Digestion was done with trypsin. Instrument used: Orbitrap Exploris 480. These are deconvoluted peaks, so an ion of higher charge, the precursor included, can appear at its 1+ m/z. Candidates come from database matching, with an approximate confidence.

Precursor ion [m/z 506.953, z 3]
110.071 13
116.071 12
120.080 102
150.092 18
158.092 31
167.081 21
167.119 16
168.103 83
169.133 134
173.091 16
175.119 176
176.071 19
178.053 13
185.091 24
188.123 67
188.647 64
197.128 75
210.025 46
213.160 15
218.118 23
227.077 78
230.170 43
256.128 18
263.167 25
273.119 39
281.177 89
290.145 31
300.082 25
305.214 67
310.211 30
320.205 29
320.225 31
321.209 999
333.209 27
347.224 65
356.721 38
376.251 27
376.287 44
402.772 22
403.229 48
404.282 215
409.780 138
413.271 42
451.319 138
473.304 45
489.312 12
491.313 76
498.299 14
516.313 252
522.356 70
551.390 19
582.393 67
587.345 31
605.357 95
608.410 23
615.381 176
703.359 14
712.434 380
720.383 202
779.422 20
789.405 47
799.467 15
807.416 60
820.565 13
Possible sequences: {"(+304.21)-VSNDSPVLLDR": "very high"}
Calculated monoisotopic mass: 1517.8374 Da | Explained intensity: 49% | Cleavages seen: 10 of 10 | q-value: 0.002
Interpreted peaks: y1-NH3 at 158.092, SP-H2O internal at 167.081, PV-CO internal at 169.133, y1 at 175.119, SP internal at 185.091, PV internal at 197.128, VL internal at 213.160, y2-NH3 at 273.119, y2 at 290.145, intact tag at 305.214, PVL internal at 310.211, y6 2+ at 356.721, a1 at 376.287, y3 at 403.229, b1 at 404.282, b2-H2O at 473.304, b2 at 491.313, y4-H2O at 498.299, y4 at 516.313, b3-H2O at 587.345, b3 at 605.357, y5 at 615.381, b4-NH3 at 703.359, y6 at 712.434, b4 at 720.383, a5 at 779.422, b5-H2O at 789.405, y7 at 799.467, b5 at 807.416